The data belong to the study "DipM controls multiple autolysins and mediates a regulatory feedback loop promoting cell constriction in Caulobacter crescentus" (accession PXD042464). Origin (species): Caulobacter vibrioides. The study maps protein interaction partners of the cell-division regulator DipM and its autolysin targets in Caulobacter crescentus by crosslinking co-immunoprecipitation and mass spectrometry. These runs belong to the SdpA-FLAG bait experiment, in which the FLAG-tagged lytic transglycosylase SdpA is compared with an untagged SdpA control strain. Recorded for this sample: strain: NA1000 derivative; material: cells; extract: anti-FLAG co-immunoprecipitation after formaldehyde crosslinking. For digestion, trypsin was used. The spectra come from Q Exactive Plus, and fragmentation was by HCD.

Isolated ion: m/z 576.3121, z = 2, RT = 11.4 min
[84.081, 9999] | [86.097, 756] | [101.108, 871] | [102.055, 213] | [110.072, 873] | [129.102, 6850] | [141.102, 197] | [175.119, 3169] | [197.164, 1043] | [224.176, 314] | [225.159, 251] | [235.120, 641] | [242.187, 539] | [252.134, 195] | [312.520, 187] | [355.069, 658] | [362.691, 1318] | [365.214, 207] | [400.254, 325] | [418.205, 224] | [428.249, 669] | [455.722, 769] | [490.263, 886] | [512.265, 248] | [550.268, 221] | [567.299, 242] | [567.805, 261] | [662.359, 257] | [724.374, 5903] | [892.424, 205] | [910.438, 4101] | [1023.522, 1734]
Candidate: KLGEPHSIDR [high, 99%]
Modified residues: none; Molecular formula: C49H82N16O16; Calculated monoisotopic mass: 1150.6095 Da; Precursor error: +0.2 ppm; Explained intensity: 77%; Bond coverage: 5 of 9; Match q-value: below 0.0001; Source protein: Soluble lytic murein transglycosylase SdpA (sdpA, A0A0H3C7P1); Residues: 569-578; Organism: Caulobacter vibrioides
Marked peaks: Imm-K-17 at 84.081, y(6) at 724.374, y(8) at 910.438, y(1) at 175.119, y(9) at 1023.522, y(6)^2 at 362.691, y(4) at 490.263, Imm-H at 110.072, a(1) at 101.108, y(8)^2 at 455.722, Imm-L/I at 86.097, b(4) at 428.249, internal-PH at 235.120, b(2) at 242.187, a(4) at 400.254, b(2)-18 at 224.176, b(6) at 662.359, b(2)-17 at 225.159, y(9)^2 at 512.265, y(7)-18^2 at 418.205, Imm-E at 102.055, y(8)-18 at 892.424